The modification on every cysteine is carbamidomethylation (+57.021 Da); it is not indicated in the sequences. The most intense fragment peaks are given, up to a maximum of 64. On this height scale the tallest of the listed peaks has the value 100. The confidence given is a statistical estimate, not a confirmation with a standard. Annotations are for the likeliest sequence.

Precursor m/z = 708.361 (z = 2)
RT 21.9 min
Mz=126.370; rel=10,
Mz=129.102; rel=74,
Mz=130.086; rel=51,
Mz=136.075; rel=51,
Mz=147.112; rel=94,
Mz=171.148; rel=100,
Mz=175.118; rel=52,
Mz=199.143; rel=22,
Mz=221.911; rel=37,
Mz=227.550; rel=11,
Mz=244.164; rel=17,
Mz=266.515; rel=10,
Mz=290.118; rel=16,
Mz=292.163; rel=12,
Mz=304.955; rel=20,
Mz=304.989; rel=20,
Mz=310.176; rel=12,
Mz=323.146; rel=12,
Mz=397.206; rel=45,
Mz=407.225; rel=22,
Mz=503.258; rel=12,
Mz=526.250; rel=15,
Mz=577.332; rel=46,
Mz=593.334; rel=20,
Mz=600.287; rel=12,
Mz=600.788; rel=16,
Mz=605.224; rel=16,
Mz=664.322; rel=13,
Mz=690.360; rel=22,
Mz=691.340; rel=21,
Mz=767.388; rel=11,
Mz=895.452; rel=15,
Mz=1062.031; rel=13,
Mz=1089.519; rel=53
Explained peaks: 147.112 y_1 +K | 310.176 y_2 +Y | 397.206 y_3 +S | 526.250 y_4 +E | 767.388 y_6 +QL | 895.452 y_7 +Q | 1089.519 y_9 +GH | 199.143 b_2 +VV | 129.102 y_1-H2O | 130.086 y_1-NH3 | 292.163 y_2-H2O | 600.287 y_10-H2O(2+) | 600.788 y_10-NH3(2+) | 171.148 a_2 | 323.146 internal QGH | 136.075 imm(Y)
First choice: VVQGHQQLESYK - 0.99
Modified residues: none
Share of listed intensity explained: 61%
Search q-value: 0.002
Protein's organism: Mus musculus
Observed mass: 1414.707 Da

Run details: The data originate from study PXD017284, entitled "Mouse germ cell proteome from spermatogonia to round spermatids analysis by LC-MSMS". The analysed material came from Mus musculus. The sample: material: male germ cells; fraction: fraction 2. Peptides were generated by digestion with trypsin. Instrument: Q Exactive HF, HCD.